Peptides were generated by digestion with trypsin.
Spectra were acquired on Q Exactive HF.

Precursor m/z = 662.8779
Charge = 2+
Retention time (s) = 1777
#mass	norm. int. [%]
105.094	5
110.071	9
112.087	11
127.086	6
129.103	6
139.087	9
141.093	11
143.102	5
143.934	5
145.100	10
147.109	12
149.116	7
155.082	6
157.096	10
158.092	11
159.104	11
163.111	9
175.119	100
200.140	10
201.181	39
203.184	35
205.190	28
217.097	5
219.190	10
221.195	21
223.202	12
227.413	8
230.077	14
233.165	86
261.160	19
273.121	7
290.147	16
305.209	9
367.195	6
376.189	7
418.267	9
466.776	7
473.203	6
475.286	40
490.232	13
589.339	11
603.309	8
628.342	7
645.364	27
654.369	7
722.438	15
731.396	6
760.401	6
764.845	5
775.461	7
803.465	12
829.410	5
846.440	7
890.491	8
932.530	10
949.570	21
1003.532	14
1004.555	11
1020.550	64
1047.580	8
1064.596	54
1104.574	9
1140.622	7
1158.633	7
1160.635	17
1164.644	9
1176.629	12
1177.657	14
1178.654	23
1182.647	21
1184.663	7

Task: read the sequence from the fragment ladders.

With m/z 662.8779 and charge 2+, the precursor has a neutral mass of 1323.741 Da.

y ions: C-terminus first, starting mass water plus a proton (19.018):
y1 175.119: +156.101 = R
y2 290.147: +115.028 = D
y3 722.438: +432.291 = K(+304.21)
y5 949.570: +227.132 = maybe A + R, or L/I + N, or Q + V; order not shown
y6 1064.596: +115.026 = D
Going from the last y ion to the whole peptide (MH+): 260.15 = maybe F + L/I; order not shown

b ions read from the N-terminal end; the starting point is a proton (1.007):
b2 261.160: +260.153 = maybe F + L/I; order not shown
b3 376.189: +115.029 = D
b4 490.232: +114.043 = N
b5 603.309: +113.077 = L/I
Difference between MH+ less water and the last b ion: 703.43 = a gap of unknown composition

Sequence with mass gaps: <260.153>DNLK[iTRAQ8plex]DR. Each L may be isoleucine.

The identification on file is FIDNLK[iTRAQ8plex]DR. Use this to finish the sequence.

FI accounts for the 260.153 gap (calc. 260.152).
Total: 1323.745 Da calculated, 1323.741 Da from the precursor.

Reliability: high
Fragment annotation:
* 175.119 = y1
* 233.165 = a2
* 1064.596 = y6
* 475.286 = y5^2
* 949.570 = y5
* 261.160 = b2
* 1160.635 = y7-NH3
* 290.147 = y2
* 722.438 = y3
* 230.077 = int. DN
* 490.232 = b4
* 112.087 = immonium R-NH3
* 158.092 = y1-NH3
* 589.339 = y7^2
* 932.530 = y5-NH3
* 418.267 = y4^2
* 305.209 = whole tag
* 1047.580 = y6-NH3
* 603.309 = b5
* 466.776 = y5-NH3^2
* 376.189 = b3
* 273.121 = y2-NH3
* 654.369 = precursor-NH3^2
* 775.461 = int. DNLK[iTRAQ8plex]
* 473.203 = b4-NH3